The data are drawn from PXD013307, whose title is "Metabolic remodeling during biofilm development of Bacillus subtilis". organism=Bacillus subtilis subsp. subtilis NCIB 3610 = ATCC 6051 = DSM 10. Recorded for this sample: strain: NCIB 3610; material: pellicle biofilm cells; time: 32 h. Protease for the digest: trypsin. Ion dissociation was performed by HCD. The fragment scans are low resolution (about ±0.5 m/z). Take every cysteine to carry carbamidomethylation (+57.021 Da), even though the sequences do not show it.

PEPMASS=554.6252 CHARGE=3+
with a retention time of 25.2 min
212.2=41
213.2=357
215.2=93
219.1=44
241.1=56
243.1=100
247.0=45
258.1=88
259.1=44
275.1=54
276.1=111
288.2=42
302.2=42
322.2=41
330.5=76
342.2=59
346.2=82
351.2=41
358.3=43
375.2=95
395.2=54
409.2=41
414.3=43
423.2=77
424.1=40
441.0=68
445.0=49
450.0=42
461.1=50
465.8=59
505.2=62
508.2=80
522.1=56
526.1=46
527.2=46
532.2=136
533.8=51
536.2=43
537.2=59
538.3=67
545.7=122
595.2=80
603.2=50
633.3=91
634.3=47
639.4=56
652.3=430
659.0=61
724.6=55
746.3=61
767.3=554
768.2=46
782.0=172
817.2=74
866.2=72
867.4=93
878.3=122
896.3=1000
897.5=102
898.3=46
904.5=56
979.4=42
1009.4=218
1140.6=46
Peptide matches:
  VN[Deamidated]GIHHVSALTADAQK - confident
Formula: C71H116N22O24
Error: +0.3 ppm
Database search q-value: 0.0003
Taxon: Bacillus subtilis
Observed mass: 1660.854 Da
Residues whose order the peaks leave open: G3-I4, H6-V7, A12-D13, Q15-K16
Fragment matches: 215.2 [b2], 258.1 [y2-NH3], 275.1 [y2], 346.2 [y3], 375.2 [y11-H2O+++ or y11-NH3+++], 409.2 [y8++], 423.2 [b8++], 505.2 [b5-NH3], 532.2 [y5], 633.3 [y6], 634.3 [y6 iso1], 639.4 [y12++], 659.0 [b13++], 724.6 [y14++], 746.3 [y7], 782.0 [y15++], 904.5 [y9], 1140.6 [y11]